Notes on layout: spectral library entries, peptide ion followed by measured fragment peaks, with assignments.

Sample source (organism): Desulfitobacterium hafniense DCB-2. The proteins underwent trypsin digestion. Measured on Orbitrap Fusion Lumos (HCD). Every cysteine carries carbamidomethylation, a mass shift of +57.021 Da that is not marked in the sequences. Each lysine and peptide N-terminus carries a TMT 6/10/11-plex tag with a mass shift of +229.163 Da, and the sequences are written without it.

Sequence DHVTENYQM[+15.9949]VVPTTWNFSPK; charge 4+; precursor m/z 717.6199
<pre>
101.071=2.8 = Imm-Q
110.072=6.5 = Imm-H
120.081=15.3 = Imm-F
120.424=3.3
132.081=4.3
136.076=6.0 = Imm-Y
145.712=2.8
159.092=21.7 = Imm-W
175.120=2.9
178.252=44.2
178.258=3.1
179.891=3.5
181.098=7.4 = internal PT-H2O
199.108=3.3 = internal PT
217.098=2.8 = internal FS-H2O
219.117=6.5
226.084=2.9
230.171=30.5 = tag ion
234.124=3.1
235.108=2.8 = internal FS
237.169=10.4 = y2^2+
259.076=3.0
262.152=5.8
264.135=4.4
282.146=8.7 = internal PTT-H2O
284.104=7.9
288.135=3.3 = internal TW
290.114=4.0
300.157=3.8 = internal PTT
329.239=3.8
340.162=48.7
341.161=4.7
341.690=2.9 = b4^2+
345.199=5.4 = b1
376.277=29.9 = y1
386.261=3.9
430.289=4.1
443.283=6.1
449.237=4.5
454.230=4.1 = b6-H2O^2+
463.235=17.2 = b6^2+
473.330=100.0 = y2
482.258=11.2 = b2
530.236=3.3
530.768=4.9
535.761=3.1 = b7-H2O^2+
540.282=3.2
544.369=8.2
544.766=15.1 = b7^2+
553.280=8.4
560.363=16.7 = y3
577.259=9.6
581.327=12.0 = b3
600.283=10.0 = b8-NH3^2+
608.795=23.4 = b8^2+
614.385=26.6
639.370=3.7
641.809=3.3
646.851=3.5
650.313=3.2
652.871=3.0
653.370=6.7
660.849=14.0
661.349=15.5
664.364=3.6 = b4-H2O
664.801=3.3
669.728=2.9
673.803=7.9 = b9-NH3^2+
682.313=33.5 = b9^2+
682.374=5.7 = b4
691.437=9.3
696.457=7.5
696.868=10.1
707.431=10.4 = y4
714.319=6.0
727.306=3.5
731.846=9.4 = b10^2+
745.692=3.0
746.887=4.5
760.890=25.2
761.390=28.3
784.426=2.9
803.935=4.9
811.418=5.7 = b5
817.435=5.0 = y12-H2O^2+
821.473=7.2 = y5
865.059=3.0
866.970=3.4
900.384=4.4
925.461=13.0 = b6
987.416=13.6
1088.525=11.8 = b7
1134.484=20.1
1174.350=3.7
1216.587=9.2 = b8
1233.557=3.2
1234.557=3.3
1246.567=3.0
1325.219=3.1
1617.421=3.4
</pre>
Probability correct: 99%

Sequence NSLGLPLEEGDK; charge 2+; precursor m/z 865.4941
<pre>
112.948=1.7
112.952=1.2
173.150=4.0
175.157=2.3
176.160=4.9
176.166=1.3
178.248=1.3
178.254=8.3
183.150=7.2 = internal LP-CO
186.153=3.9
188.160=7.3
201.124=1.2 = internal SL
211.145=5.9 = internal LP
218.151=1.1
229.167=1.8
230.171=77.1 = tag ion
230.177=3.8
241.082=1.2
243.135=1.4 = internal LE
247.198=2.5
248.181=1.7
258.146=2.5 = internal SLG
273.213=1.3
299.192=1.4
313.244=2.1
316.219=8.2 = a1
330.271=2.2
331.256=1.3
340.188=6.5 = internal PLE
344.214=27.4 = b1
345.198=1.1
376.277=56.3 = y1
401.236=1.1
403.252=19.9 = a2
413.131=1.0
413.236=4.4 = b2-H2O
431.247=44.7 = b2
463.309=3.3
469.230=4.2 = internal PLEE
473.293=1.3 = y2-H2O
474.278=1.3 = y2-NH3
486.325=1.2
491.304=5.1 = y2
498.325=1.8
499.310=2.5
514.320=2.0
516.336=17.3 = a3
526.320=3.9 = b3-H2O
527.305=1.1 = b3-NH3
544.331=27.8 = b3
548.326=23.7 = y3
557.364=2.5
573.357=4.2 = a4
583.343=1.6 = b4-H2O
584.326=5.5 = b4-NH3
592.352=3.2
600.350=1.6
601.352=100.0 = b4
641.279=5.0 = internal PLEEGD
659.290=1.8
659.358=3.9 = y4-H2O
669.415=3.3
677.369=15.8 = y4
686.442=35.4 = a5
697.409=2.8 = b5-NH3
707.379=1.0
714.437=46.7 = b5
787.385=2.7
788.401=4.4 = y5-H2O
806.412=13.1 = y5
811.489=3.6 = b6
847.438=3.2
856.488=2.1 = prec-H2O^2+
856.979=2.1 = prec-NH3^2+
858.422=5.5
861.433=3.9
896.579=3.2 = a7
919.496=8.0 = y6
924.573=5.4 = b7
929.479=1.2
998.537=5.9 = y7-H2O
1016.548=73.5 = y7
1025.621=1.3 = a8
1028.525=1.2
1053.616=6.5 = b8
1129.634=6.1 = y8
1154.665=1.3 = a9
1182.659=4.6 = b9
1186.654=13.6 = y9
1299.737=4.7 = y10
1354.708=5.2 = b11
1372.715=1.8
1386.768=4.2 = y11
1500.816=2.2
1554.830=2.5
1557.829=1.3
1571.850=4.9
1572.848=6.0
1574.862=3.0
1575.855=4.4
</pre>
Probability correct: 99%

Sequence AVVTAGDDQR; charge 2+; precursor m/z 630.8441
<pre>
112.087=1.5 = Imm-R-NH3
115.087=1.2
116.071=2.5
133.061=1.0
154.062=1.9
157.109=1.8 = y1-H2O
158.093=3.7 = y1-NH3
173.093=1.3 = internal TA
173.150=1.1
175.120=16.1 = y1
176.161=1.1
186.154=1.7
188.161=2.4
225.136=1.5
226.120=1.8
227.104=1.9
230.171=24.3 = tag ion
243.147=1.2
244.094=3.7 = internal DQ
244.131=1.3
251.115=1.5
252.099=2.4
267.158=1.9
268.142=5.1
269.126=5.0
273.214=12.2 = a1
285.169=6.0 = y2-H2O
286.153=13.0 = y2-NH3
288.084=1.6 = internal GDD
301.209=29.3 = b1
303.179=100.0 = y2
313.164=1.0
327.215=1.1
345.143=1.1 = internal TAGD
359.122=2.2 = internal DDQ
366.143=1.2
372.283=10.1 = a2
384.154=2.3
399.295=1.2
400.278=32.0 = b2
401.180=2.2 = y3-NH3
418.207=13.8 = y3
460.170=1.7
471.352=4.2 = a3
499.347=22.6 = b3
556.203=1.0
556.369=3.0
572.400=1.5 = a4
573.230=1.6 = y5-NH3
582.385=5.0 = b4-H2O
590.256=2.4 = y5
600.396=16.6 = b4
608.832=1.1
621.840=1.7 = prec-H2O^2+
643.438=1.4 = a5
644.267=1.3 = y6-NH3
653.422=2.7 = b5-H2O
661.294=3.5 = y6
671.433=7.1 = b5
728.455=4.6 = b6
745.315=1.3 = y7-NH3
762.342=7.1 = y7
843.482=12.1 = b7
861.410=8.6 = y8
886.524=1.5
940.499=1.1 = b8-H2O
958.510=23.2 = b8
960.479=8.3 = y9
1031.517=5.7
1085.532=2.3
1088.542=1.6
1102.554=12.4
1103.554=15.0
1105.564=9.6
1106.562=10.1
</pre>
Probability correct: 99%

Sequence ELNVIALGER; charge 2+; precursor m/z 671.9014
<pre>
110.072=32.3
112.087=3.6 = Imm-R-NH3
116.071=5.2
136.076=62.5
157.134=6.7
158.093=13.7 = y1-NH3
159.077=4.6
171.114=8.4
175.120=54.7 = y1
178.252=6.0
181.109=7.8
185.129=8.6
186.125=3.9
187.072=5.8
187.109=12.3
188.161=4.7
192.078=4.0
195.089=9.8
199.145=4.1
209.104=13.5
214.120=4.2
215.104=8.3
218.082=10.1
228.135=8.3
230.171=34.2 = tag ion
236.093=77.1
242.151=3.4 = internal ALG
264.088=48.0
266.126=3.8
269.126=5.3
270.183=4.0
271.178=4.9
279.099=4.9
284.198=8.1 = internal VIA
287.136=4.5 = y2-NH3
304.163=3.1 = y2
314.173=9.9
326.148=7.4
327.204=11.1 = internal LNV
331.220=19.9 = a1
343.210=3.6
344.158=14.4 = y3-NH3
359.215=37.8 = b1
361.105=5.6
361.185=6.7 = y3
365.232=3.9
379.116=39.1
385.210=5.9
398.242=4.3 = internal NVIA
399.752=4.3
416.264=11.9
444.305=6.4 = a2
450.190=5.3
457.243=8.7 = y4-NH3
472.300=15.8 = b2
474.270=7.4 = y4
478.184=10.8
487.301=10.6
528.281=5.6 = y5-NH3
545.307=11.3 = y5
558.348=5.6 = a3
577.253=3.5
582.800=5.1
586.343=65.8 = b3
591.805=20.1
609.805=7.4
615.360=4.5
657.417=18.9 = a4
658.391=12.4 = y6
662.896=7.0 = prec-H2O^2+
663.390=6.4 = prec-NH3^2+
685.412=68.9 = b4
719.385=3.9
757.460=10.7 = y7
770.502=3.4 = a5
773.430=10.2
798.496=38.7 = b5
854.477=5.6 = y8-NH3
869.534=39.7 = b6
871.504=21.9 = y8
874.478=4.6
931.499=9.0
982.618=8.1 = b7
984.588=39.4 = y9
988.521=28.8
1001.517=5.2
1027.532=9.2
1028.519=5.4
1039.640=5.1 = b8
1045.543=100.0
1113.631=16.6
1164.590=3.1
1167.645=7.4
1170.654=4.3
1182.602=25.0
1184.668=52.1
1185.667=67.7
1187.678=38.0
1188.676=40.5
1253.639=13.4
</pre>
Probability correct: 99%